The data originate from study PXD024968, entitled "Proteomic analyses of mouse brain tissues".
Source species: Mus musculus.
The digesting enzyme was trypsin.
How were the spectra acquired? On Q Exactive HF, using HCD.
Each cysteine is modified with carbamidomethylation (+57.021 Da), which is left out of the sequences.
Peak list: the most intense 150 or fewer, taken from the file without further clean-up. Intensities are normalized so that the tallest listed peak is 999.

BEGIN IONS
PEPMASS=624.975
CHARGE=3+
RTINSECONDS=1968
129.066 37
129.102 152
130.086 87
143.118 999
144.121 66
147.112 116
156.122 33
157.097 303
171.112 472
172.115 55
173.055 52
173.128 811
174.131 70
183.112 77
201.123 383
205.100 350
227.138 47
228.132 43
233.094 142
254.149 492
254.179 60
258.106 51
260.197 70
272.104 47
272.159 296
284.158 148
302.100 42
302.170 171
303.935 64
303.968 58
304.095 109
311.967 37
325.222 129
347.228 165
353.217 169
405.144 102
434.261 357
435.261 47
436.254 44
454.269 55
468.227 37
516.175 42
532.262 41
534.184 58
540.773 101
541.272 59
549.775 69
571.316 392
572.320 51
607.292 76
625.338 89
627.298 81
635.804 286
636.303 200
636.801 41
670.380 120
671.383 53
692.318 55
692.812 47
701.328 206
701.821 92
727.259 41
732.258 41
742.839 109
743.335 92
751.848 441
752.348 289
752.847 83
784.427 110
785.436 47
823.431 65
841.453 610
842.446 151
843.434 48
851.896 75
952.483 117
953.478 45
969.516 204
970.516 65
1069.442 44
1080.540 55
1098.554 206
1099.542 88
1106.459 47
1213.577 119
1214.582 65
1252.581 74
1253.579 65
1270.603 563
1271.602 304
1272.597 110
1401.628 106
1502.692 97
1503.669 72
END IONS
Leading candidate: AVTVTMGDEQGNVHSSLK (99%)
Modified residues: none
Chemical formula: C77H129N23O29S
Calculated mass: 1871.9047 Da
Intensity explained: 87%
Bond coverage: 16 of 17
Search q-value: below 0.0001
Source protein: Ryanodine receptor 1 (Ryr1, E9PZQ0)
Position in protein: 1472-1489
Protein's organism: Mus musculus
Precursor neutral mass: 1871.903 Da
Peaks accounted for: 143.118 is a2, 173.128 is internal-VT-CO, 841.453 is y8, 1270.603 is y12, 254.149 is b3-H2O, 171.112 is b2, 751.848 is y14 2+, 571.316 is y5, 201.123 is internal-VT, 434.261 is y4, 205.100 is internal-TM-CO, 1271.602 is y12 13C, 272.159 is b3, 752.348 is y14 2+ 13C, 635.804 is y12 2+, 701.328 is y13 2+, 1098.554 is y10, 969.516 is y9, 636.303 is y12 2+ 13C, 302.170 is internal-TVT, 353.217 is b4-H2O, 347.228 is y3, 129.102 is y1-H2O, 284.158 is internal-TVT-H2O, 233.094 is internal-TM, 670.380 is y6, 1213.577 is y11, 952.483 is y9-NH3, 147.112 is y1, 784.427 is y7, 1272.597 is y12 13C2, 742.839 is y14-H2O 2+, 304.095 is internal-MGD, 1401.628 is y13, 405.144 is internal-TMGD, 540.773 is y10-H2O 2+, 1502.692 is y14, 743.335 is y14-H2O 2+ 13C, 130.086 is y1-NH3, 752.847 is y14 2+ 13C2, 627.298 is y12-NH3 2+, 183.112 is internal-VT-H2O, 607.292 is y11 2+, 851.896 is y16 2+, 1252.581 is y12-H2O, 260.197 is y2, 174.131 is internal-VT-CO 13C, 549.775 is y10 2+, 144.121 is a2 13C, 970.516 is y9 13C, 1214.582 is y11 13C, 823.431 is y8-H2O, 1253.579 is y12-H2O 13C, 541.272 is y10-H2O 2+ 13C, 454.269 is b5-H2O, 172.115 is b2 13C, 692.318 is y13-H2O 2+, 1080.540 is y10-H2O, 671.383 is y6 13C, 173.055 is internal-GD, 258.106 is internal-EQ, 572.320 is y5 13C, 785.436 is y7 13C, 435.261 is y4 13C, 953.478 is y9-NH3 13C, 302.100 is internal-GDE, 636.801 is y12 2+ 13C2